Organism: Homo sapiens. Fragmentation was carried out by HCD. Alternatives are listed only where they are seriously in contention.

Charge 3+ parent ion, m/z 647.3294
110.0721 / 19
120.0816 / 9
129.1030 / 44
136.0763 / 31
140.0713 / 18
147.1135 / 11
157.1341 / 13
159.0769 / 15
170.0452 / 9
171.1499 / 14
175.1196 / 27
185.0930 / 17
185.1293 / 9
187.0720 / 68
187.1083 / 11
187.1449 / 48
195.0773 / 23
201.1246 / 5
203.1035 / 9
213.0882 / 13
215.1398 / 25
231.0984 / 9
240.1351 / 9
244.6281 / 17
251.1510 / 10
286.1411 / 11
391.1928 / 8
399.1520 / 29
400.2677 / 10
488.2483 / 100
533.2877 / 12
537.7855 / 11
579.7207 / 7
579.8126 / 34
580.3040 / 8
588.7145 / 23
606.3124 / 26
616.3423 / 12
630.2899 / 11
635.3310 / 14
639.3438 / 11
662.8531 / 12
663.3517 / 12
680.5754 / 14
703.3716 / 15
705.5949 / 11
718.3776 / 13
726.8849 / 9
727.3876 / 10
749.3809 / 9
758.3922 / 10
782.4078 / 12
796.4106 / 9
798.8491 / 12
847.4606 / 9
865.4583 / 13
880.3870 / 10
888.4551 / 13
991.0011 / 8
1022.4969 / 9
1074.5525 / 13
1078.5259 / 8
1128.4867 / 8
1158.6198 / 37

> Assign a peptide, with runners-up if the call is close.
DMLQQLHSVNASKPSER, probability 99%

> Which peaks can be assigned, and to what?
175.1196: y(1)
391.1928: y(3)
488.2483: y(4)
244.6281: y(4) 2+
616.3423: y(5)
703.3716: y(6)
888.4551: y(8)
1074.5525: y(10)
537.7855: y(10) 2+
606.3124: y(11) 2+
662.8531: y(12) 2+
726.8849: y(13) 2+
847.4606: y(15) 2+
718.3776: y(13)-NH3 2+
782.4078: y(14)-NH3 2+
110.0721: H immonium
663.3517: y(12) 2+ M+1
727.3876: y(13) 2+ M+1